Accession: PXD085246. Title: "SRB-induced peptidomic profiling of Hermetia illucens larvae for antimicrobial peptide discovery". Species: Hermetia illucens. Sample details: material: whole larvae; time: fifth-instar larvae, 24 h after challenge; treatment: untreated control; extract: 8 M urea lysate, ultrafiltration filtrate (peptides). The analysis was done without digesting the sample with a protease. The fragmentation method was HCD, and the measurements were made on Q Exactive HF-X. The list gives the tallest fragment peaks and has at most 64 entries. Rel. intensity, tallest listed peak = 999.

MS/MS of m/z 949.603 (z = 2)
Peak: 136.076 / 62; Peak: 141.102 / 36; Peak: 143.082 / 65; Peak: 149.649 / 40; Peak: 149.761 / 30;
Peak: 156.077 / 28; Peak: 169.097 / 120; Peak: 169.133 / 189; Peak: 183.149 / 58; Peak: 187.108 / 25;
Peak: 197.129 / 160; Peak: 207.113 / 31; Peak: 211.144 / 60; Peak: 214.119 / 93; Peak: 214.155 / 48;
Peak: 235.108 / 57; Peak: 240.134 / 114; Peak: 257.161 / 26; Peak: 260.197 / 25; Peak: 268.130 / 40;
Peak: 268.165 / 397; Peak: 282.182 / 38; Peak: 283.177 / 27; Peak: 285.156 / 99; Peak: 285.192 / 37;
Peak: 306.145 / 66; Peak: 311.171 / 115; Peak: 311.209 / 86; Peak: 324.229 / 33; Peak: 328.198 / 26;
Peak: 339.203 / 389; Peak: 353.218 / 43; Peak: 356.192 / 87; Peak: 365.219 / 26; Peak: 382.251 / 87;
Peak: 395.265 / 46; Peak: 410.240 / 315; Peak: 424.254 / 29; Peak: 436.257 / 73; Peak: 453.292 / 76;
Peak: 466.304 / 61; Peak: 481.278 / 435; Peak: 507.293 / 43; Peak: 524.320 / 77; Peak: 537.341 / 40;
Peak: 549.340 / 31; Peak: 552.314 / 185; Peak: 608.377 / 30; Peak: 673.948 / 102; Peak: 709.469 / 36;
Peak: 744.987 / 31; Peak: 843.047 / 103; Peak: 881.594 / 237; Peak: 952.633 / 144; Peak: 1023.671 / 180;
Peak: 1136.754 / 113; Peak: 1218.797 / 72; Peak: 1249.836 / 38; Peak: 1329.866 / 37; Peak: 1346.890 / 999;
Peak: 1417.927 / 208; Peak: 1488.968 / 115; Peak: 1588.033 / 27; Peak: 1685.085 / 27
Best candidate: AAAPVAAPILAAPAARLLLK
Reliability: almost certain
Calculated monoisotopic mass: 1897.1877 Da
Explained intensity: 82%
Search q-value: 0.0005
Protein: Uncharacterized protein (HERILL_LOCUS5691, A0A7R8ULH2)
Position in protein: 90-109
Marked peaks: [(260.20, "y2"), (881.59, "y8"), (952.63, "y9"), (1023.67, "y10"), (1136.75, "y11"), (1249.84, "y12"), (1346.89, "y13"), (673.95, "y13^2"), (1417.93, "y14"), (709.47, "y14^2"), (1488.97, "y15"), (744.99, "y15^2"), (1588.03, "y16"), (1685.09, "y17"), (843.05, "y17^2"), (143.08, "b2"), (214.12, "b3"), (311.17, "b4"), (410.24, "b5"), (481.28, "b6"), (552.31, "b7"), (1329.87, "y13-17"), (283.18, "a4"), (524.32, "a7"), (141.10, "AP-28 internal"), (169.10, "AP internal"), (169.13, "PV-28 internal"), (183.15, "PI-28 internal"), (197.13, "PV internal"), (211.14, "PI internal"), (240.13, "AAP internal"), (268.17, "APV internal"), (282.18, "API internal"), (324.23, "PIL internal"), (339.20, "AAPV internal"), (353.22, "AAPI internal"), (395.27, "APIL internal"), (436.26, "PVAAP internal"), (466.30, "PILAA internal"), (549.34, "PVAAPI internal")]